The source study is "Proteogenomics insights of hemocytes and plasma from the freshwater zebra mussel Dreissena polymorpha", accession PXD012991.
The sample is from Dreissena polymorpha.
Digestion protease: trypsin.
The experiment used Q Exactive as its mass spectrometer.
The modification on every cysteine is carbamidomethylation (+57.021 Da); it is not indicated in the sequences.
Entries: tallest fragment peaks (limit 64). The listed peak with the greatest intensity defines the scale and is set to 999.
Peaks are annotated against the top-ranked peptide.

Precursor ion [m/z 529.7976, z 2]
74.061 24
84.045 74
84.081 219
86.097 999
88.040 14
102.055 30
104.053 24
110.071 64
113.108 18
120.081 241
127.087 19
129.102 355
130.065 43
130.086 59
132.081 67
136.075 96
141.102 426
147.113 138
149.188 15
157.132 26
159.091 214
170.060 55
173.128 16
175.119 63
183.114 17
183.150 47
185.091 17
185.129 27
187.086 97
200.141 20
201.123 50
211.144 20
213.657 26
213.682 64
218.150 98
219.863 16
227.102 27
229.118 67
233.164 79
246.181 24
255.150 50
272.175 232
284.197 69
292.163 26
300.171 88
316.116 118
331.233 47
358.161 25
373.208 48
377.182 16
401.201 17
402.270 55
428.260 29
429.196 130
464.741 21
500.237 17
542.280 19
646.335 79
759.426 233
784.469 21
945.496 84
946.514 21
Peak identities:
imm. E-H2O	84.045
imm. K-NH3	84.081
imm. L/I	86.097
imm. D	88.040
imm. E	102.055
y(1)-H2O+	129.102
y(1)-NH3+	130.086
y(1)+	147.113
internal AI-CO	157.132
imm. W	159.091
internal AI	185.129
y(2)-H2O+	200.141
y(2)-NH3+	201.123
y(2)+	218.150
internal LD	229.118
a(2)+	272.175
b(2)+	300.171
internal DEA	316.116
y(3)+	331.233
internal LDE	358.161
y(4)+	402.270
internal LDEA	429.196
y(8)-NH3++	464.741
y(6)+	646.335
y(7)+	759.426
y(8)+	945.496
Peptide: IWLDEAIAK (secure, 99%)
Elemental formula: C50H79N11O14
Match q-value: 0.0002
Protein: FAD-binding domain-containing protein (DPMN_015641, A0A9D4NE13)
Protein positions: 153-161
Taxon: Dreissena polymorpha
Neutral mass: 1057.581 Da
Order taken from the database: D4-E5